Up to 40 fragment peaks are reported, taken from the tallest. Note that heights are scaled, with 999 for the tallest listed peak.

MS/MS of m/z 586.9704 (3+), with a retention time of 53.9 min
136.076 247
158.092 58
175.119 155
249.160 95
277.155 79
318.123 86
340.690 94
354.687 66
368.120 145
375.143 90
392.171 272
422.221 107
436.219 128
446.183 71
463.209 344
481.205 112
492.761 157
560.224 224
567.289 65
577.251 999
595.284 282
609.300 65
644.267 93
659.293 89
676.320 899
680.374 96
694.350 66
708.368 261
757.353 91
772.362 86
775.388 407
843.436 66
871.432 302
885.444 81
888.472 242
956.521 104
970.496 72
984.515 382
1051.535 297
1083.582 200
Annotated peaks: imm. Y (136.076), y1-NH3 (158.092), y1 (175.119), IY-CO internal (249.160), IY internal (277.155), y2-NH3 (318.123), b6++ (354.687), DDH internal (368.120), y3-NH3 (375.143), y3 (392.171), b7++ (436.219), y4-NH3 (446.183), y4 (463.209), DDHI internal (481.205), b8++ (492.761), y5-NH3 (560.224), a5 (567.289), y5 (577.251), b5 (595.284), y6-NH3 (659.293), y6 (676.320), a6 (680.374), b6 (708.368), y7 (775.388), a7 (843.436), b7 (871.432), y8 (888.472), a8 (956.521), b8 (984.515), y9 (1051.535), b9 (1083.582)
Top hit: VKDDHIYLVVNAGC[Carbamidomethyl]R
Certainty: 0.99
Elemental formula: C76H123N23O23S
Theoretical neutral mass: 1757.8883 Da
Precursor mass error: +0.6 ppm
Intensity explained: 90%
Backbone bonds with an ion: 9 of 14
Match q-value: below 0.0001
Order not shown by the fragments: V1-H5, G13-C14

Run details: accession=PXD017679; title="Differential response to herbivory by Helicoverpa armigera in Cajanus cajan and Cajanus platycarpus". Sample origin: Cajanus cajan. Sample details: material: leaf. The protein sample was treated with trypsin for digestion. The experiment used Q Exactive HF as its mass spectrometer.